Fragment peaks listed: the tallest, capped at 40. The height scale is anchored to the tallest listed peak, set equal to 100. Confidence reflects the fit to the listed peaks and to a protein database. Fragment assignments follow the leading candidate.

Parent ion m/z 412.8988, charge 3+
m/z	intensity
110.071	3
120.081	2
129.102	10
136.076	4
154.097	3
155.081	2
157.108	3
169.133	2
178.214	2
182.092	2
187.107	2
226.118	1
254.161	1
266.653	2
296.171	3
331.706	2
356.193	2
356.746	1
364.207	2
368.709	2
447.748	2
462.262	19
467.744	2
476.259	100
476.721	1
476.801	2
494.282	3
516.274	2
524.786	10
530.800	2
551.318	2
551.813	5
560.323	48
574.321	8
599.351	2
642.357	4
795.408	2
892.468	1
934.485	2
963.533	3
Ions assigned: b2 254.161, b8²⁺ 447.748, b9²⁺ 476.259, b10²⁺ 524.786, b11²⁺ 574.321, b9-NH3 934.485, b9-NH3²⁺ 467.744, b10-NH3²⁺ 516.274, GP internal 155.081
Potential peptides:
1) RPLENRAGGPVA | 0.90
Modifications: none | Elemental formula: C52H89N19O16 | Mass error: +0.9 ppm | Matched intensity: 48% | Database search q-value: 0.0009 | From protein: Smoothelin (SMTN, P53814) | Location: 424-435 | Observed mass: 1235.675 Da

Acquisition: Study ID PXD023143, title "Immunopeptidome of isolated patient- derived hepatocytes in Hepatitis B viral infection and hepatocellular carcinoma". Biological source: Homo sapiens. Recorded for this sample: extract: HLA-I bound peptides (immunoprecipitation). Digestion enzyme: none used. Fragmentation by HCD; spectra measured on Orbitrap Fusion Lumos.